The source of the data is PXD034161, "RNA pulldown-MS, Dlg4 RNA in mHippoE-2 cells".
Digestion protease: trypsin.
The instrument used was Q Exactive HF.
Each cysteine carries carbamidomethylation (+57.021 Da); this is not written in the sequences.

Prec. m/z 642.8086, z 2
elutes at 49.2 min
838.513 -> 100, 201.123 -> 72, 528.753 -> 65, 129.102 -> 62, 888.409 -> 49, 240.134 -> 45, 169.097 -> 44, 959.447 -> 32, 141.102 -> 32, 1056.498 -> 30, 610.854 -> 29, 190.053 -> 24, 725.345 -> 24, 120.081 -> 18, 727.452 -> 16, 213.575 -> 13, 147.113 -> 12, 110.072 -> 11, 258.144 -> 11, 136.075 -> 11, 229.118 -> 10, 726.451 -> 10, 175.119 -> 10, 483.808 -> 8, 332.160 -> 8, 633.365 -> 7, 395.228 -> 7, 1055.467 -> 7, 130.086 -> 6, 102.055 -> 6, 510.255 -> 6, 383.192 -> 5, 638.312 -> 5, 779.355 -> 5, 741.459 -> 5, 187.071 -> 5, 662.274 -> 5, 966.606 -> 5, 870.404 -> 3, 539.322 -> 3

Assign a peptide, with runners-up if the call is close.
1. DIPAYSQDTFK | 99%

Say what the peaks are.
a2 201.123, y9^2+ 528.753, y1-H2O 129.102, y7 888.409, internal PA 169.097, y8 959.447, internal PA-CO 141.102, y9 1056.498, y6 725.345, F immonium 120.081, y1 147.113, Y immonium 136.075, b2 229.118, internal PAY 332.160, y3 395.228, y1-NH3 130.086, y4 510.255, y5 638.312, internal PAYSQD 662.274, y7-H2O 870.404

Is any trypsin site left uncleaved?
None present.

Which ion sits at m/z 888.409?
The signal at m/z 888.409 corresponds to y7, namely the last 7 residues (YSQDTFK), charge 1+.

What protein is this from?
Dolichyl-diphosphooligosaccharide--protein glycosyltransferase subunit 1 (Rpn1, Q91YQ5), residues 206 to 216.